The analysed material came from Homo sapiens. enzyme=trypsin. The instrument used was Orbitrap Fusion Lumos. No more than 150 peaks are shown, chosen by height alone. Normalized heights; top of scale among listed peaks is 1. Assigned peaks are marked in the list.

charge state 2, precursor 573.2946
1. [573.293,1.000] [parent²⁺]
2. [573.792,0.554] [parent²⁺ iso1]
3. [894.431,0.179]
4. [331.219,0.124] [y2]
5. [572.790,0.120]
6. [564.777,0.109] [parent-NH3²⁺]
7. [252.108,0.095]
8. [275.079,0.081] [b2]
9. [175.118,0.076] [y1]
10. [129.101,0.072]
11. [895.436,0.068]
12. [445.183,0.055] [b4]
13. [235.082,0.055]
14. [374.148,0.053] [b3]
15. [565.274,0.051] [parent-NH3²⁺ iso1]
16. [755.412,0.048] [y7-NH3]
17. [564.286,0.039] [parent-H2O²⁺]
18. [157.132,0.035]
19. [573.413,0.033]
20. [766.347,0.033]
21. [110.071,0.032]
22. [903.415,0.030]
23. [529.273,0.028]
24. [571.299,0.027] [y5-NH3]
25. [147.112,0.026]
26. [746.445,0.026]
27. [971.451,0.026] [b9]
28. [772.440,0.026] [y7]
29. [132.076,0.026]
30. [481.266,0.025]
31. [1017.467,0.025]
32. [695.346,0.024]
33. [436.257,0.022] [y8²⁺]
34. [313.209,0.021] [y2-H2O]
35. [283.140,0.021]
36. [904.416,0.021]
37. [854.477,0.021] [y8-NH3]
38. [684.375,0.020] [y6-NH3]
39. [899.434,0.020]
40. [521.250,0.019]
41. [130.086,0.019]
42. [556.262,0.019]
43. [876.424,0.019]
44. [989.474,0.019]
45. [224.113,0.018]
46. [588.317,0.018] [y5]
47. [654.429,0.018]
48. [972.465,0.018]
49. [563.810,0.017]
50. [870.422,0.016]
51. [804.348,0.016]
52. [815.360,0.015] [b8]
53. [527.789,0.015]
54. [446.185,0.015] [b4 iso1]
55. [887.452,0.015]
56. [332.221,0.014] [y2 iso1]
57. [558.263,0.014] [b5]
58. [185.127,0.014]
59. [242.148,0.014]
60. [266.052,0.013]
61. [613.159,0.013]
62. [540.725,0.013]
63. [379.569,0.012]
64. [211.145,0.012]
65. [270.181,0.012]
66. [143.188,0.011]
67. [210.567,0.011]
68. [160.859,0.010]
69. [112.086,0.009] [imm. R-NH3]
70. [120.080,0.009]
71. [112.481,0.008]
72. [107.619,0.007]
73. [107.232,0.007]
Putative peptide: NC(cam)VAIAADRR
Certainty: confident
Mods: carbamidomethylation on C2 | Molecular formula: C45H80N18O15S | Stretches of unproven order: N1-C2, A6-D8